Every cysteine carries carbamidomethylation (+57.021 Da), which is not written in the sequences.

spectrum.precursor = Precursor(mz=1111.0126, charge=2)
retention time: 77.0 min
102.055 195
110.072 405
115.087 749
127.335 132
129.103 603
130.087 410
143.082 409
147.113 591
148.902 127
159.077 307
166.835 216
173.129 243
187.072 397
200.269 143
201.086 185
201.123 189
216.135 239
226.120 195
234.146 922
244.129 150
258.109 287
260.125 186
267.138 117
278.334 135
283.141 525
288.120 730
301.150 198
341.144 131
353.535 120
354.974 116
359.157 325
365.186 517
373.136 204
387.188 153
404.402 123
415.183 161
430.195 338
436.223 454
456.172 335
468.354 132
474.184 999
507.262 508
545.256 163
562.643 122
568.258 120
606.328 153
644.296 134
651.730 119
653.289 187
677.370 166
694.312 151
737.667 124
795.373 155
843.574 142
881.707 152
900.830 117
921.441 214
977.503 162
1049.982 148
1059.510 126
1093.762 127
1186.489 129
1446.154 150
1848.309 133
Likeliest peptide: (carb)-VTGEADVEFATHEDAVAAMSK
Reliability: 0.99
Modifications: carbamylation on the N-terminus
Monoisotopic mass: 2220.0005 Da
Error: +4.6 ppm
Cleavages seen: 12 of 20
Observed mass: 2220.011 Da
Residues the ladder does not order: A5-H12, E13-D14
Matched peaks: 147.113 y1 | 234.146 y2 | 365.186 y3 | 436.223 y4 | 507.262 y5 | 606.328 y6 | 677.370 y7 | 921.441 y9 | 143.082 b1 | 244.129 b2 | 301.150 b3 | 430.195 b4 | 129.103 y1-H2O | 130.087 y1-NH3 | 226.120 b2-H2O | 283.141 b3-H2O | 115.087 a1 | 216.135 a2 | 159.077 int. TG | 187.072 int. GE | 201.086 int. EA | 258.109 int. GEA | 288.120 int. TGE | 359.157 int. TGEA | 373.136 int. GEAD | 415.183 int. EADV | 102.055 immonium E | 110.072 immonium H

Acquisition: Sample source (organism): Homo sapiens. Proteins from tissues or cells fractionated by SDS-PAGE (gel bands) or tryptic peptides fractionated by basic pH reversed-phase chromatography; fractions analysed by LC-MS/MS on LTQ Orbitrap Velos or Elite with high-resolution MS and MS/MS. Recorded for this sample: clinical group: histologically normal; time: adult; material: monocytes; extract: basic reversed-phase peptide fractionation; method: basic reversed-phase fractionation, LTQ Orbitrap Velos; fraction: 19. Digest: trypsin. MS2 fragmentation method: HCD.